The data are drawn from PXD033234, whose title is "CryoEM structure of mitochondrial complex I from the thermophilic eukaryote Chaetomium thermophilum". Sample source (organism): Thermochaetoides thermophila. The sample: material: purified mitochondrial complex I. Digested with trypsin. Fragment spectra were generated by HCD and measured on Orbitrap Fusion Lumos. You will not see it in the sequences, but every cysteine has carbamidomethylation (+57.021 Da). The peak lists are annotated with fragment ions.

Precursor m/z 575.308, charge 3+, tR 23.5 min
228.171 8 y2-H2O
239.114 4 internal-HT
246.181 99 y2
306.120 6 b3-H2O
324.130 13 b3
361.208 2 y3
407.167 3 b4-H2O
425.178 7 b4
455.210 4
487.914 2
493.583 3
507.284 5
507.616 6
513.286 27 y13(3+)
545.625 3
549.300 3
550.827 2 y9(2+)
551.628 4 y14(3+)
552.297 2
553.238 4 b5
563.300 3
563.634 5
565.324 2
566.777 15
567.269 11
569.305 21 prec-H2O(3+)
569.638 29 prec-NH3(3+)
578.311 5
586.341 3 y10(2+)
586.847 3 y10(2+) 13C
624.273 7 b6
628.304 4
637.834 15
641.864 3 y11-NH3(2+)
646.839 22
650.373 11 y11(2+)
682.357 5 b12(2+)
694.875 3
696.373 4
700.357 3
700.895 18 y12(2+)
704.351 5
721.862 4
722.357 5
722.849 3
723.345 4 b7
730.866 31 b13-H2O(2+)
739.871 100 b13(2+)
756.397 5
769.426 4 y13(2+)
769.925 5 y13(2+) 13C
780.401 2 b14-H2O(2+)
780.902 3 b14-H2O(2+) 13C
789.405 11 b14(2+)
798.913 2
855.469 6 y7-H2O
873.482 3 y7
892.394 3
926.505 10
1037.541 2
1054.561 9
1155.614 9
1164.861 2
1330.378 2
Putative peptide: ADHTQAVKNRIEDVK
Match probability: 99%
Alternative assignments: none
Calculated mass: 1722.9013 Da; Share of listed intensity explained: 71%; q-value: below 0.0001; Protein match: ATP synthase subunit 4 (CTHT_0003360, G0RZL3); Species: Chaetomium thermophilum; Precursor neutral mass: 1722.902 Da